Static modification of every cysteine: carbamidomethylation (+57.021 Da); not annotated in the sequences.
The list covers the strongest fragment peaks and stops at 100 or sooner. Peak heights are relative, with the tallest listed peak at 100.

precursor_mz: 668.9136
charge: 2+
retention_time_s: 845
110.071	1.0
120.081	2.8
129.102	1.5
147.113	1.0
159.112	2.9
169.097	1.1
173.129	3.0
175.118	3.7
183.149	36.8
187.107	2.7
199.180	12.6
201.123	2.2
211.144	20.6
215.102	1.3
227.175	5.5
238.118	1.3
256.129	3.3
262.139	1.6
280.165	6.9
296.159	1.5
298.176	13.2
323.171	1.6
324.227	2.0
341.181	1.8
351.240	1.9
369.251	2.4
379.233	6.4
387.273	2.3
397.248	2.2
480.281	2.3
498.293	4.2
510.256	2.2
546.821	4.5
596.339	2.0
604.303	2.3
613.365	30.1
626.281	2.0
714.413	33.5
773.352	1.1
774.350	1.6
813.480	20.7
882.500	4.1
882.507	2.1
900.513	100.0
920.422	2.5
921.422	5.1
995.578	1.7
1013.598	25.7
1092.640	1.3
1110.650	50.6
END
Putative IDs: {"LLPLSVTPEVLR": "99%"}
Mods: none
Calculated mass: 1335.8126 Da
Error: +0.0 ppm
Matched intensity: 88%
Bond coverage: 8 of 11
Measured neutral mass: 1335.813 Da
Marked peaks: 159.112 is SV-CO internal | 169.097 is SV-H2O internal | 173.129 is LS-CO internal | 175.118 is y1 | 183.149 is LP-CO internal | 187.107 is SV internal | 199.180 is a2 | 201.123 is LS internal | 211.144 is LP internal | 227.175 is b2 | 280.165 is PLS-H2O internal | 298.176 is PLS internal | 324.227 is b3 | 387.273 is y3 | 498.293 is y9-H2O(2+) | 546.821 is y10-H2O(2+) | 596.339 is y5-NH3 | 613.365 is y5 | 714.413 is y6 | 813.480 is y7 | 882.507 is y8-H2O | 900.513 is y8 | 995.578 is y9-H2O | 1013.598 is y9 | 1092.640 is y10-H2O | 1110.650 is y10

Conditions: Proteolytic enzyme: trypsin. Spectrometer: Orbitrap Fusion Lumos.